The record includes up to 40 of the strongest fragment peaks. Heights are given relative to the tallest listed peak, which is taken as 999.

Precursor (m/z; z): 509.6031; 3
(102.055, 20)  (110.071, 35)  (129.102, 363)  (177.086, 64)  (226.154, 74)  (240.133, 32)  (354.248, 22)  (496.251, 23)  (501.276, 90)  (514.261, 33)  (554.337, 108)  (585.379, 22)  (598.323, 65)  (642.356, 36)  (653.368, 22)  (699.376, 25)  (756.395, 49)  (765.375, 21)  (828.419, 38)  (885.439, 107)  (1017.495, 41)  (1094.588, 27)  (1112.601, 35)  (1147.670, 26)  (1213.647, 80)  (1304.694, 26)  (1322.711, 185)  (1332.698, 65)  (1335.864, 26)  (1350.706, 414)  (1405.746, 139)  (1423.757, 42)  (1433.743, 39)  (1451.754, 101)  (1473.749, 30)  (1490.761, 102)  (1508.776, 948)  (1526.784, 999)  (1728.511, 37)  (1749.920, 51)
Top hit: GVRTSPTGEKVTHTG (confidence 99%)
Mods: none | Formula: C63H107N21O23 | Explained intensity: 63% | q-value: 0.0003 | Source protein: NADH dehydrogenase [ubiquinone] iron-sulfur protein 6, mitochondrial (NDUFS6, P23934) | Measured neutral mass: 1525.787 Da | Stretches of unproven order: G1-S5
Peak assignments:
Imm-E 102.055
Imm-H 110.071
a2 129.102
y2 177.086
y5-H2O 496.251
b5 501.276
y5 514.261
b6 598.323
y6 642.356
b7 699.376
b8 756.395
y8 828.419
b9 885.439
b11-H2O 1094.588
b11 1112.601
b12 1213.647
a13 1322.711
b13-H2O 1332.698
b13 1350.706
a14 1423.757
b14-H2O 1433.743
b14 1451.754
precursor 1526.784

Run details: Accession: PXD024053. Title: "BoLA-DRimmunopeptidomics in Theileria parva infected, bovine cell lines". Sample from Bos taurus. No protease was used to prepare these peptides.